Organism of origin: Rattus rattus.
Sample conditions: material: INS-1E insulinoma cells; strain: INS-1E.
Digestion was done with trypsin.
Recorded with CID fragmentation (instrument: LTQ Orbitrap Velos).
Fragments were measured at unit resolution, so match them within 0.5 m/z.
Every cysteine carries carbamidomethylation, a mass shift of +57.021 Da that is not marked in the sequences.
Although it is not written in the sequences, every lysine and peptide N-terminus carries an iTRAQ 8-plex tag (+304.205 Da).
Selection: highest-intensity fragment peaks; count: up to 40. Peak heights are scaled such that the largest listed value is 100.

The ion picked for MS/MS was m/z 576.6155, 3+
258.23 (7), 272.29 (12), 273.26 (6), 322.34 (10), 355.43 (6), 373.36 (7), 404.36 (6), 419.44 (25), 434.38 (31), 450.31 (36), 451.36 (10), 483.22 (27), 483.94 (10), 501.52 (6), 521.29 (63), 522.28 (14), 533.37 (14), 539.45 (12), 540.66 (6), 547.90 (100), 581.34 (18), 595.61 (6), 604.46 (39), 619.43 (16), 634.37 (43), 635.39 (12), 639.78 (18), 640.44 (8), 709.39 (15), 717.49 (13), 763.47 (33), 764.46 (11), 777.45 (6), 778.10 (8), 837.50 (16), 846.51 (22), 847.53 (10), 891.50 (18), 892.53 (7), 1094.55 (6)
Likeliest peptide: EM[Oxidation]QQQELAQM[Oxidation]R
Estimated confidence: near certain, 99%
Next best: n/a
Calculated monoisotopic mass: 1726.8285 Da
Precursor error: -2.2 ppm
Cleavages seen: 10 of 10
Measured neutral mass: 1726.825 Da
Order not shown by the fragments: none
Fragment ions:
- 547.90: b6(2+)
- 521.29: y4
- 634.37: y5
- 604.46: b7(2+)
- 450.31: y3
- 763.47: y6
- 434.38: b1
- 483.22: b5(2+)
- 419.44: b4(2+)
- 891.50: y7
- 639.78: b8(2+)
- 581.34: b2
- 837.50: b4
- 709.39: b3
- 522.28: y4 M+1
- 635.39: y5 M+1
- 764.46: y6 M+1
- 451.36: y3 M+1
- 322.34: y2
- 892.53: y7 M+1
- 373.36: y6-H2O(2+)
- 1094.55: b6
- 355.43: b3(2+)
- 777.45: b10(2+)
- 501.52: y8-H2O(2+)